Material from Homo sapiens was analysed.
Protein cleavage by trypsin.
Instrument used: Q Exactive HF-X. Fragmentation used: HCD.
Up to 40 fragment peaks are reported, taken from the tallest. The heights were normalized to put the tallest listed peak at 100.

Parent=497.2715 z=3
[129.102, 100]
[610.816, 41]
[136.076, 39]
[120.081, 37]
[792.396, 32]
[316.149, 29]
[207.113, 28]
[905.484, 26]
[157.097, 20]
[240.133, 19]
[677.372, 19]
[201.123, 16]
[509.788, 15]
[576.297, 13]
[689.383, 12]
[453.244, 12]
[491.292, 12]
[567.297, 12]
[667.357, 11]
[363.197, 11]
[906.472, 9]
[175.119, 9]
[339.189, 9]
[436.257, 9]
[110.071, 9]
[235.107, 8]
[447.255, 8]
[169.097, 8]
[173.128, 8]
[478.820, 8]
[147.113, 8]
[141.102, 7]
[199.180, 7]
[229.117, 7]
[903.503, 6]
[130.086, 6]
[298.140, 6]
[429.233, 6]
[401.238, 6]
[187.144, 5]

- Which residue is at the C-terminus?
  Residue: arginine (R).

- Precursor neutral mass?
  Subtract 1.00728 from the m/z and multiply the result by 3: 1488.793 Da.

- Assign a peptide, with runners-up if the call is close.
  GVISDILDWKTSR [99%]

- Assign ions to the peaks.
  y1 175.119
y3 363.197
y4 491.292
y5 677.372
y5++ 339.189
y6 792.396
y7 905.484
y7++ 453.244
y8++ 509.788
y9++ 567.297
y10++ 610.816
y11++ 667.357
b2 157.097
a2 129.102
int(IS-CO) 173.128
int(IS) 201.123
int(DI) 229.117
int(ISD-H2O) 298.140
int(ISD) 316.149
int(ISDI) 429.233